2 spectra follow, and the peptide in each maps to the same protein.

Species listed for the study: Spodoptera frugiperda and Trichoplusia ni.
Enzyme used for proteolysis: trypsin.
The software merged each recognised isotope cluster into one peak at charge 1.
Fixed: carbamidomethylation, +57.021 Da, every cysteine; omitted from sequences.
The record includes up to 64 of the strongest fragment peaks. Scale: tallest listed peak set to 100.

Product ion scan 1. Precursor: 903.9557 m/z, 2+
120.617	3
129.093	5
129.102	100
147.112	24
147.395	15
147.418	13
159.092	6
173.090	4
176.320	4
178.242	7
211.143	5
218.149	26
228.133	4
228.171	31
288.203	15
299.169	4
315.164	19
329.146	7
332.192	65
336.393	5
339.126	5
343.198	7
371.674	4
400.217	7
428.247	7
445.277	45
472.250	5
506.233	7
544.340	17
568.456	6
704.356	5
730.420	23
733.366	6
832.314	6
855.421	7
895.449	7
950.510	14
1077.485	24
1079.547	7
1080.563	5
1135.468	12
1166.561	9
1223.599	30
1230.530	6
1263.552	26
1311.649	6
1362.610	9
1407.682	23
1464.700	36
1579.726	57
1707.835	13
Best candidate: VKN[Deamidated]GPSGSEGYWVINAK
ID confidence: almost certain
Fragment assignments:
129.10	y1-H2O
332.19	y3
1579.73	y15
445.28	y4
1464.70	y14
228.17	b2
1223.60	y11
218.15	y2
1263.55	b12
1077.49	b11
147.11	y1
1407.68	y13
730.42	y6
315.16	y3-NH3
544.34	y5
950.51	y8
1707.84	y16
1362.61	b13
1166.56	y10
895.45	precursor-NH3 2+
506.23	int GYWV
400.22	b4
1079.55	y9
343.20	b3
329.15	int PSGS
428.25	y4-NH3
159.09	imm. W
211.14	b2-NH3
704.36	y13 2+
299.17	int INA
228.13	int IN

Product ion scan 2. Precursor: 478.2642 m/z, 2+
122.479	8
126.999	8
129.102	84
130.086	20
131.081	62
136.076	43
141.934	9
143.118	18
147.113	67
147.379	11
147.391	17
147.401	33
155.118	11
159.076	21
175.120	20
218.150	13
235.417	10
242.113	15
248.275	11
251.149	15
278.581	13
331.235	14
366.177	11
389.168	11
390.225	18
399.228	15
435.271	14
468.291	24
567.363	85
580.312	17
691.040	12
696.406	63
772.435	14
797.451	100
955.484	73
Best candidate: GTTEVHLAK
ID confidence: almost certain
Fragment assignments:
797.45	y7
567.36	y5
129.10	y1-H2O
147.11	y1
696.41	y6
131.08	a2
468.29	y4
159.08	b2
130.09	y1-NH3
390.23	y7-H2O 2+
251.15	int HL
242.11	b3-H2O
399.23	y7 2+
331.24	y3
218.15	y2
389.17	b4
366.18	int EVH

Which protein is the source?
Sterol carrier protein 2 (LOC113497353, A0A7E5VWG5, Trichoplusia ni).

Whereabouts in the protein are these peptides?
GTTEVHLAK (164-172), VKNGPSGSEGYWVINAK (445-461).

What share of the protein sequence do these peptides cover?
Out of 535 residues, 26; that is 5%.